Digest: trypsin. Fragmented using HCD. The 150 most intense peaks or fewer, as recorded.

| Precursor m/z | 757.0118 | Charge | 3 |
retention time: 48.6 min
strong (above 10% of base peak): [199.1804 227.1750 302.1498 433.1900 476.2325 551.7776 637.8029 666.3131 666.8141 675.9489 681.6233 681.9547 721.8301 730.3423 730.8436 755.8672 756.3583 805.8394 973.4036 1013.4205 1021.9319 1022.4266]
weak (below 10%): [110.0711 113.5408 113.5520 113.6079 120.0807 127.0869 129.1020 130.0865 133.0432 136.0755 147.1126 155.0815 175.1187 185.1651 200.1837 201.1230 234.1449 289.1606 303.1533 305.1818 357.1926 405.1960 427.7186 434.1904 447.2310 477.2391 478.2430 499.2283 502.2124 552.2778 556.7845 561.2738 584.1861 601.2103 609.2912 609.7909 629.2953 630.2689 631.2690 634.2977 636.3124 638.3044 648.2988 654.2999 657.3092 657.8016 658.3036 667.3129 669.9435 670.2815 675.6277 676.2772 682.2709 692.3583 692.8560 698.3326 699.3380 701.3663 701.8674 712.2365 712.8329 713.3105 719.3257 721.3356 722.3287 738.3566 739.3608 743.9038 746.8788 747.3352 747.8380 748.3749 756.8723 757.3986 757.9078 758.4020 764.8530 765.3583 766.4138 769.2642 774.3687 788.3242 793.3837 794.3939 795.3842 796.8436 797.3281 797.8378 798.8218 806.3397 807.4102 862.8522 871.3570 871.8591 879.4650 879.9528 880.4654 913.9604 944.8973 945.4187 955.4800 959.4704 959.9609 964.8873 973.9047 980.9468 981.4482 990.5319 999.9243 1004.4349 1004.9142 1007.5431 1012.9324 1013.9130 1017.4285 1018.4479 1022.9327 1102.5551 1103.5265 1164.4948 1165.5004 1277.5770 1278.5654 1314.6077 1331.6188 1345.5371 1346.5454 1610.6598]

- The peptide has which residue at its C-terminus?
  R, arginine.

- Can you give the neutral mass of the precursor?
  2268.014 Da, from (m/z − 1.00728) × 3.

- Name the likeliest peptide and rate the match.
  IIPGFMC[+47.9847]QGGDFTRHNGTGGR
Conf.: probable

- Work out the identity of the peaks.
  H immonium: 110.0711
F immonium: 120.0807
int PG-CO: 127.0869
int PG: 155.0815
y_1: 175.1187
a_2: 199.1804
a_2 isotope: 200.1837
b_2: 227.1750
y_3: 289.1606
int PGF: 302.1498
int PGF isotope: 303.1533
y_8++: 427.7186
int PGFM: 433.1900
int PGFM isotope: 434.1904
y_5: 447.2310
y_9++: 478.2430
y_10++: 551.7776
y_10++ isotope: 552.2778
y_6: 561.2738
int PGFMC[+47.9847]: 584.1861
y_11++: 609.2912
y_11++ isotope: 609.7909
y_12-NH3++: 629.2953
y_12++: 637.8029
y_12++ isotope: 638.3044
y_13-H2O++: 657.3092
y_13-NH3++: 657.8016
y_13-NH3++ isotope: 658.3036
y_13++: 666.3131
y_13++ isotope: 666.8141
y_13++ 2nd isotope: 667.3129
y_19+++: 681.6233
y_19+++ isotope: 681.9547
y_7: 698.3326
y_7 isotope: 699.3380
y_14-H2O++: 721.3356
y_14-NH3++: 721.8301
y_14-NH3++ isotope: 722.3287
y_14++: 730.3423
y_14++ isotope: 730.8436
y_15-NH3++: 797.3281
y_15++: 805.8394
y_15++ isotope: 806.3397
y_16-NH3++: 862.8522
y_16++: 871.3570
y_16++ isotope: 871.8591
y_17++: 944.8973
y_9: 955.4800
y_18-NH3++: 964.8873
y_18++: 973.4036
y_18++ isotope: 973.9047
y_19-H2O++: 1012.9324
y_19-NH3++: 1013.4205
y_19++: 1021.9319
y_19++ isotope: 1022.4266
y_19++ 2nd isotope: 1022.9327
y_10: 1102.5551
y_13: 1331.6188
y_15: 1610.6598